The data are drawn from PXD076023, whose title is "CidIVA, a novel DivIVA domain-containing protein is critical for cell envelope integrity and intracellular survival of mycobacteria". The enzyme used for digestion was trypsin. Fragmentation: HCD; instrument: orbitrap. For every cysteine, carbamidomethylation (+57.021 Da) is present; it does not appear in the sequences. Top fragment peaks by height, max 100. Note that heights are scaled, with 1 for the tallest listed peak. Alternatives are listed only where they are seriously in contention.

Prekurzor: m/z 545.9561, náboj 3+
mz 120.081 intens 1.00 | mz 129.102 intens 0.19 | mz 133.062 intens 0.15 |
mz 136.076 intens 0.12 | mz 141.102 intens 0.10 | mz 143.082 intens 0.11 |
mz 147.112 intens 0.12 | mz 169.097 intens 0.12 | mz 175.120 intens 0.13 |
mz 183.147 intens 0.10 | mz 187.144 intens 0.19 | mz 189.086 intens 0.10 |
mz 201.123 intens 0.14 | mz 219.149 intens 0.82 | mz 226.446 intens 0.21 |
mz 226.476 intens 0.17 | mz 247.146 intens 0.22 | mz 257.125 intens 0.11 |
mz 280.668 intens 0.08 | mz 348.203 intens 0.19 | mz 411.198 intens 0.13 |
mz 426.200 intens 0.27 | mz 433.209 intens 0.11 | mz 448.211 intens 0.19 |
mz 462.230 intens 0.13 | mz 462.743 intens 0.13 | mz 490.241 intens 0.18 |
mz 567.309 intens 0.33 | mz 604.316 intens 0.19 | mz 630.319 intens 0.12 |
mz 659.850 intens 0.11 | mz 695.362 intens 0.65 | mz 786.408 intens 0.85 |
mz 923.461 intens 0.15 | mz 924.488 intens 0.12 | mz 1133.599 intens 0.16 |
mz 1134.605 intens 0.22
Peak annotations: 175.120: y1, 786.408: y7, 923.461: y8, 462.230: y8 2+, 1133.599: y10, 567.309: y10 2+, 659.850: y12 2+, 695.362: y13 2+, 247.146: b2, 219.149: a2, 257.125: internal-AGQ, 348.203: internal-PLH, 120.081: imm F, 1134.605: y10 iso1
Interpretation: FVAGQPLHPSQGIER
Confidence: 90%
Modified residues: none
Chemical formula: C73H114N22O21
Monoisotopic mass: 1634.8529 Da
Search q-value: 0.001
Neutral mass: 1634.846 Da
Order taken from the database: F1-V2, G4-Q5, P6-L7, P9-E14